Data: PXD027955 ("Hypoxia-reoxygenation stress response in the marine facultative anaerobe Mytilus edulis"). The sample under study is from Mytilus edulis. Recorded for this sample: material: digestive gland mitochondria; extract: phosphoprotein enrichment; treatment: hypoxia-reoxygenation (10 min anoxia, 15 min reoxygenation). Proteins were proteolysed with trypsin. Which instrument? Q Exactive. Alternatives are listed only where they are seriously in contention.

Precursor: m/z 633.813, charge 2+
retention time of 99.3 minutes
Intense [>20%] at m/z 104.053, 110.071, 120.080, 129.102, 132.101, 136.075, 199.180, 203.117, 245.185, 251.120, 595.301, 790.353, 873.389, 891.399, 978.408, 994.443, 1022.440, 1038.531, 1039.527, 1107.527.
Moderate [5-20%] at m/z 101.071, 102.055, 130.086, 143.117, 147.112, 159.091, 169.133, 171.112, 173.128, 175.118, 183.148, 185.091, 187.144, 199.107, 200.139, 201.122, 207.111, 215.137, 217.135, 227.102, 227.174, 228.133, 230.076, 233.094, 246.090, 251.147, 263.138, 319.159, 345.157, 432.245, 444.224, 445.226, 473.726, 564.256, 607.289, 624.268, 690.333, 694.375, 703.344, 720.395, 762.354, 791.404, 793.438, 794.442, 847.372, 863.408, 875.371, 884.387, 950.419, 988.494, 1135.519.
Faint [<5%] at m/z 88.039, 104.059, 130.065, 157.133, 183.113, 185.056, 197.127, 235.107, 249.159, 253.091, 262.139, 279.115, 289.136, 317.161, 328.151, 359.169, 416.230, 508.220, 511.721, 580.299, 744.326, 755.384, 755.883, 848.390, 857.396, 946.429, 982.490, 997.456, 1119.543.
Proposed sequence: FMERPETMLL
P(correct): 0.99
Matched intensity: 41% | Bond coverage: 7 of 9 | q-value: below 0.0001 | Measured neutral mass: 1265.611 Da
Peaks accounted for: 1022.44 = b8+ | 994.44 = a8+ | 120.08 = imm F | 891.40 = b7+ | 104.05 = imm M | 1107.53 = a9+ | 873.39 = b7-H2O+ | 245.19 = y2+ | 132.10 = y1+ | 790.35 = b6+ | 251.12 = a2+ | 564.26 = b4+ | 1135.52 = b9+ | 227.17 = y2-H2O+ | 102.06 = imm E | 863.41 = a7+ | 762.35 = a6+ | 328.15 = PET internal | 279.12 = b2+ | 1119.54 = y9+ | 511.72 = b8++